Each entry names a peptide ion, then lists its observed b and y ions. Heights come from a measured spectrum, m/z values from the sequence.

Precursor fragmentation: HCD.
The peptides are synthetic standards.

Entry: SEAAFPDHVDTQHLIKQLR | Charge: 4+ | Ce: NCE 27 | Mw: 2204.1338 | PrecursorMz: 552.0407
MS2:
217.08 <390> "b2"
288.12 <90> "b3"
359.16 <30> "b4"
454.30 <20> "y7 2+"
496.62 <40> "y12 3+"
534.96 <20> "y13 3+"
544.36 <20> "y4"
567.31 <529> "y14 3+"
568.85 <40> "y9 2+"
616.34 <380> "y15 3+"
626.36 <40> "y10 2+"
640.01 <200> "y16 3+"
657.44 <50> "y5"
663.69 <999> "y17 3+"
675.90 <40> "y11 2+"
706.71 <20> "y18 3+"
744.43 <40> "y12 2+"
770.52 <20> "y6"
801.94 <20> "y13 2+"
850.47 <180> "y14 2+"
924.00 <20> "y15 2+"
END

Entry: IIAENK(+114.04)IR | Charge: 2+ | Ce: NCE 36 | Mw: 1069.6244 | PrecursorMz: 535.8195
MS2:
175.12 <100> "y1"
227.18 <110> "b2"
288.20 <40> "y2"
298.21 <10> "b3"
479.28 <10> "y7 2+"
530.34 <20> "y3"
644.38 <180> "y4"
773.43 <170> "y5"
844.46 <999> "y6"
957.55 <150> "y7"
END

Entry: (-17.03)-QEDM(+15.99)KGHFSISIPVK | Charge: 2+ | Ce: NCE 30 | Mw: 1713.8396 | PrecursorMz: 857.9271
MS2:
147.11 <210> "y1"
241.08 <20> "b2"
246.18 <60> "y2"
343.23 <999> "y3"
356.11 <40> "b3"
456.32 <50> "y4"
503.14 <30> "b4"
514.30 <20> "y9 2+"
543.35 <70> "y5"
586.76 <20> "b10 2+"
606.86 <30> "y11 2+"
630.27 <50> "b11 2+"
656.43 <30> "y6"
680.38 <100> "y12 2+"
735.34 <20> "b13 2+"
743.47 <70> "y7"
825.32 <50> "b7"
890.53 <70> "y8"
972.39 <40> "b8"
1027.59 <50> "y9"
1084.61 <90> "y10"
1172.50 <40> "b10"
1259.54 <40> "b11"
1372.62 <140> "b12"
END

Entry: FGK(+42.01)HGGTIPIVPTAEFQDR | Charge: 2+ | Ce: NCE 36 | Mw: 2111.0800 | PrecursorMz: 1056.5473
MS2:
175.12 <240> "y1"
375.20 <260> "b3"
512.26 <120> "b4"
565.27 <130> "y4"
569.28 <100> "b5"
626.30 <80> "b6"
694.32 <20> "y5"
727.35 <130> "b7"
765.35 <30> "y6"
840.44 <70> "b8"
866.40 <20> "y7"
963.45 <400> "y8"
1062.52 <110> "y9"
1175.61 <30> "y10"
1272.66 <999> "y11"
1385.74 <100> "y12"
1543.81 <70> "y14"
1600.83 <190> "y15"
1737.89 <20> "y16"
END

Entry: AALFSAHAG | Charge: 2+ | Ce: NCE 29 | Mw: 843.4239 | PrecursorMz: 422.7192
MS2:
143.08 <569> "b2"
147.08 <20> "y2"
256.17 <260> "b3"
284.14 <609> "y3"
295.14 <40> "y6 2+"
351.68 <90> "y7 2+"
355.17 <160> "y4"
442.20 <869> "y5"
589.27 <999> "y6"
698.36 <20> "b7"
702.36 <360> "y7"
773.39 <60> "y8"
END